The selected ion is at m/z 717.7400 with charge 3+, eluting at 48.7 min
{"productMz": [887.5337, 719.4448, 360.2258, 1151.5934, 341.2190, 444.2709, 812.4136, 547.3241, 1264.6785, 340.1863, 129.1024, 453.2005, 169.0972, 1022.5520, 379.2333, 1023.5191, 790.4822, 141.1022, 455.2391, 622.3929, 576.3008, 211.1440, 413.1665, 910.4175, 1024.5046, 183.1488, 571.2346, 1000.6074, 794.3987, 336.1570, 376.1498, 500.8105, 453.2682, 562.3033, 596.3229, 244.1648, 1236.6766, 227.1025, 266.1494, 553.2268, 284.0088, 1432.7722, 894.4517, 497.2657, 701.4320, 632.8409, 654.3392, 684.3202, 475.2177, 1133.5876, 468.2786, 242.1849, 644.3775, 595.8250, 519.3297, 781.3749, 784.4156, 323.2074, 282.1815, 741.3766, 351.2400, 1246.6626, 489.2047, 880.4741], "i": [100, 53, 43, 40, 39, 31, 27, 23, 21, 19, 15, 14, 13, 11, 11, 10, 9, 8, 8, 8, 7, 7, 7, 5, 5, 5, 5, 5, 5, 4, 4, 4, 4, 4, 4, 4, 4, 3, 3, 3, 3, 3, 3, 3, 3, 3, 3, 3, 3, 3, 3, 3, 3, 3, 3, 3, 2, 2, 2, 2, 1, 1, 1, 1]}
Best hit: KLPEGESAPLELPAPPALPPK (secure, 99%)
Error: -0.2 ppm; Protein's organism: Homo sapiens; Observed mass: 2150.198 Da; Residues the ladder does not order: K1-L2, P3-E4, G5-E6, P16-L18, P20-K21
Fragment annotation: y1-H2O = 129.1024, int AP-CO = 141.1022, int AP = 169.0972, int LP-CO = 183.1488, int LP = 211.1440, int PE = 227.1025, b2 = 242.1849, y2 = 244.1648, int PAP = 266.1494, int APL = 282.1815, y3-H2O = 323.2074, int LPE = 340.1863, y3 = 341.2190, y7^2+ = 360.2258, int LPAP = 379.2333, int PEGE = 413.1665, y9^2+ = 444.2709, int PLEL = 453.2682, b9^2+ = 455.2391, b4 = 468.2786, y10^2+ = 500.8105, int PAPPAL = 547.3241, int PEGESA = 571.2346, b11^2+ = 576.3008, y6 = 622.3929, b12^2+ = 632.8409, b6 = 654.3392, y7 = 719.4448, b7 = 741.3766, a8 = 784.4156, y8 = 790.4822, b8-H2O = 794.3987, b8 = 812.4136, y9 = 887.5337, b10 = 1022.5520, b11-H2O = 1133.5876, b11 = 1151.5934, a12 = 1236.6766, b12-H2O = 1246.6626, b12 = 1264.6785, b14 = 1432.7722

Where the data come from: Sample organism: Homo sapiens. Proteins were proteolysed with trypsin. Acquired with HCD fragmentation.